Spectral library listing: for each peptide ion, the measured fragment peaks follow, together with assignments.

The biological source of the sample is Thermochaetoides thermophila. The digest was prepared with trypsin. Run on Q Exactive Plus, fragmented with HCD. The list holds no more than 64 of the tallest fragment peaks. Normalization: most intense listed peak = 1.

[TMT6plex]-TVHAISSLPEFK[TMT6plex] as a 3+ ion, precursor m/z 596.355
102.055,0.03 E immonium; 110.071,0.14 H immonium; 120.080,0.10 F immonium; 136.075,0.11; 173.469,0.09; 175.118,0.04
199.107,0.07 internal-PE-CO; 227.102,0.08 internal-PE; 230.170,0.17 tag ion; 248.180,0.14; 284.175,0.35 b3^2; 305.696,0.03
319.694,0.46 b4^2; 362.238,0.12; 365.238,0.05; 375.223,0.20 y4^2; 376.235,0.21 b5^2; 376.274,0.32 y1
410.746,0.15 b6-H2O^2; 419.752,0.12 b6^2; 430.285,0.08 b2; 433.296,0.09; 445.257,0.32; 454.262,0.22 b7-H2O^2
463.267,0.08 b7^2; 475.342,0.08; 491.279,0.10; 496.274,0.09; 506.318,0.03 y2-NH3; 510.804,0.03 b8-H2O^2
523.343,0.27 y2; 524.783,0.13; 532.365,0.04; 566.324,0.04; 567.344,0.13 b3; 569.806,0.05
576.391,0.06; 590.348,0.05 precursor-H2O^3; 598.318,0.07; 620.855,0.05; 633.414,0.04; 634.853,0.04
638.381,0.20 b4; 652.386,0.17 y3; 667.847,0.04; 671.853,0.05; 676.357,0.04; 684.860,0.05
685.441,0.04; 690.446,0.03; 713.367,0.06; 718.406,0.03; 748.443,0.04; 749.438,1.00 y4
751.461,0.07 b5; 765.911,0.04; 766.407,0.05; 835.415,0.05; 838.498,0.04 b6; 907.520,0.07 b7-H2O
925.531,0.06 b7; 1020.605,0.03 b8-H2O; 1036.586,0.09 y7; 1038.617,0.03 b8
Probability correct: 99%

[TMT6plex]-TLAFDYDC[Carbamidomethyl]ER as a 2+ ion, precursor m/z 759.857
120.080,0.04 F immonium; 133.043,0.09 C(cam) immonium; 136.075,0.11 Y immonium; 158.092,0.06 y1-NH3; 173.149,0.07; 173.464,0.07
175.119,0.44 y1; 175.156,0.06; 186.153,0.04; 188.159,0.04; 230.170,0.54 tag ion; 248.180,0.08
269.124,0.04; 279.097,0.04 internal-DY; 287.134,0.06 y2-NH3; 287.191,0.08; 290.080,0.06 internal-C[Carbamidomethyl]E; 301.206,0.04
303.222,0.14 a1; 304.160,0.04 y2; 331.217,0.41 b1; 376.275,0.13; 416.306,0.08 a2; 426.289,0.04 b2-H2O
444.301,0.30 b2; 447.165,0.12 y3-NH3; 464.191,0.85 y3; 487.343,0.05 a3; 515.338,0.39 b3; 562.191,0.04 y4-NH3
571.339,0.06; 579.219,0.05 y4; 662.406,0.19 b4; 670.404,0.05; 714.356,0.05; 714.852,0.05
725.253,0.05 y5-NH3; 734.402,0.10; 737.844,0.12; 742.282,1.00 y5; 750.851,0.18 precursor-H2O^2; 777.433,0.98 b5
786.418,0.08; 840.279,0.04 y6-NH3; 847.506,0.04; 857.307,0.14 y6; 940.497,0.13 b6; 1004.376,0.20 y7
1055.523,0.60 b7; 1075.413,0.33 y8; 1144.542,0.05; 1187.558,0.04 a8; 1188.495,0.35 y9; 1215.554,0.08 b8
1289.542,0.22; 1343.557,0.04; 1344.583,0.13; 1346.562,0.07; 1360.583,0.09; 1360.777,0.04
1361.582,0.50; 1362.585,0.61; 1362.776,0.04; 1365.701,0.07
Probability correct: 99%